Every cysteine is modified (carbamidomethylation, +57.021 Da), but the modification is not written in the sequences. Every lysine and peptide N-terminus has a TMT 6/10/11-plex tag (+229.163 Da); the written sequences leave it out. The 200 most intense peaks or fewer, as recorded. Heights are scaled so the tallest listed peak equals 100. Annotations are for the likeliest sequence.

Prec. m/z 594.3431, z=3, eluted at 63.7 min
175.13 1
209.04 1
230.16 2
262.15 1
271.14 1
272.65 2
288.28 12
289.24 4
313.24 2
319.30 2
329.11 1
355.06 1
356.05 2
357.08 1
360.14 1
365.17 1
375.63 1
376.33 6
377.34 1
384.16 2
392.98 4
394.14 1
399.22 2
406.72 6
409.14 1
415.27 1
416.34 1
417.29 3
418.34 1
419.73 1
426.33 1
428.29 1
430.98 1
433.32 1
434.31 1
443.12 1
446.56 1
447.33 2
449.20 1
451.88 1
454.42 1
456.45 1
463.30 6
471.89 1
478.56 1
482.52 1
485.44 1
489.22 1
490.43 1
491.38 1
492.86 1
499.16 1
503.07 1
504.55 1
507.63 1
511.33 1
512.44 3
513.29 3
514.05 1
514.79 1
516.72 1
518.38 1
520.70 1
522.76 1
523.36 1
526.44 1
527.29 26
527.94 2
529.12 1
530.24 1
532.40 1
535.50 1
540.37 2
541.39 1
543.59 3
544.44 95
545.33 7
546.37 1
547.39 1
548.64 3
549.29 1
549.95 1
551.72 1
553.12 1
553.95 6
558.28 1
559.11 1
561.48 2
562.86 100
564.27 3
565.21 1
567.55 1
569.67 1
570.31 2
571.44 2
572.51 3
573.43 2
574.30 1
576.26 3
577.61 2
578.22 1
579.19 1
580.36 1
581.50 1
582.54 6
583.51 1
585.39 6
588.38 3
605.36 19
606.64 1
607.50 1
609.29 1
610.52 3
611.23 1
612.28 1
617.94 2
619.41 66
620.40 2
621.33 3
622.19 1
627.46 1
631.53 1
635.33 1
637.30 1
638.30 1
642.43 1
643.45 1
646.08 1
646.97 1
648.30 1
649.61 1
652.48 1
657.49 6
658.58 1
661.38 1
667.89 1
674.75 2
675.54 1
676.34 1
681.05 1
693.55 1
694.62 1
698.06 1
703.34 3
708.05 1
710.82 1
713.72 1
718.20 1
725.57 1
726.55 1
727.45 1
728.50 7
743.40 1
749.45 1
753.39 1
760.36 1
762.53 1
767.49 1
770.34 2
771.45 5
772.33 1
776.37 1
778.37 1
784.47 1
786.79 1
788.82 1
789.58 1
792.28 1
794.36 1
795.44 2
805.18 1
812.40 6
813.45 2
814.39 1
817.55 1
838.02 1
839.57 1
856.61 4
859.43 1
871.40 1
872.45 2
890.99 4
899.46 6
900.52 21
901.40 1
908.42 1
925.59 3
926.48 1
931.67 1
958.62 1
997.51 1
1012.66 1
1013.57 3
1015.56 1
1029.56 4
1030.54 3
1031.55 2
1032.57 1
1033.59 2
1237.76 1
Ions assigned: 562.86 (b8^2+), 544.44 (y3), 619.41 (b9^2+), 527.29 (b7^2+), 545.33 (y3 iso1), 728.50 (y5), 406.72 (b5^2+), 376.33 (y1), 657.49 (y4), 812.40 (b5), 463.30 (b6^2+), 856.61 (y6), 703.34 (b11^2+), 925.59 (b6), 813.45 (b5 iso1), 377.34 (y1 iso1), 658.58 (y4 iso1), 926.48 (b6 iso1)
Best match: LCGDHLQAIPAK, probability 0.99
Modifications: only the fixed ones
Monoisotopic mass: 1780.0071 Da
Share of listed intensity explained: 55%
Backbone bonds with an ion: 6 of 11
Protein: Isoform 1 of Uracil-DNA glycosylase (UNG, P13051-2)
Location: 29-40
Precursor neutral mass: 1780.007 Da
Order not shown by the fragments: L1-H5, P10-A11

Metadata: The material is from Homo sapiens. Experimental condition: run type: fraction series; strain: Jurkat; material: cells; health: T-cell acute lymphoblastic leukemia cell line; time: 4 hours; tmt channels: vehicle (DMSO) x3, ALV1 1 µM, ALV2 1 µM; fraction: 11. Digestion of the proteins employed trypsin. Fragmentation: CID; instrument: Orbitrap Fusion Lumos. Fragments were measured at unit resolution, so match them within 0.5 m/z.